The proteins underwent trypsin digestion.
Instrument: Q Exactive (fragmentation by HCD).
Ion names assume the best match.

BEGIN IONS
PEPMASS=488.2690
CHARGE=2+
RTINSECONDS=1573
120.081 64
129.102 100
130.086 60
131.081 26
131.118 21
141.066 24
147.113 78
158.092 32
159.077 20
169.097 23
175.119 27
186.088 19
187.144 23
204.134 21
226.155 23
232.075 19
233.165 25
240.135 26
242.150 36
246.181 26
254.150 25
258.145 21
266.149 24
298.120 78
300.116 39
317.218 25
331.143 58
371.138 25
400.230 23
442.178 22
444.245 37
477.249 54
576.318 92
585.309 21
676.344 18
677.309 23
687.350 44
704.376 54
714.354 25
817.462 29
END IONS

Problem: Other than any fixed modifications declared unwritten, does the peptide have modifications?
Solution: Modified: yes (carbamidomethylation on C6).

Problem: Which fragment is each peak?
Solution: 129.102: y1-H2O; 130.086: y1-NH3; 131.081: a2; 141.066: b2-H2O; 147.113: y1; 159.077: b2; 246.181: y2; 254.150: b3-H2O; 317.218: y3; 331.143: internal VC[Carbamidomethyl]A; 477.249: y4; 576.318: y5; 687.350: y6-NH3; 704.376: y6; 817.462: y7

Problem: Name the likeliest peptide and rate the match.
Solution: GTLQVC[Carbamidomethyl]AVK (prob. 0.99)

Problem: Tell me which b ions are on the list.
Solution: b2.

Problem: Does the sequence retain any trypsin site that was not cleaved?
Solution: There are none.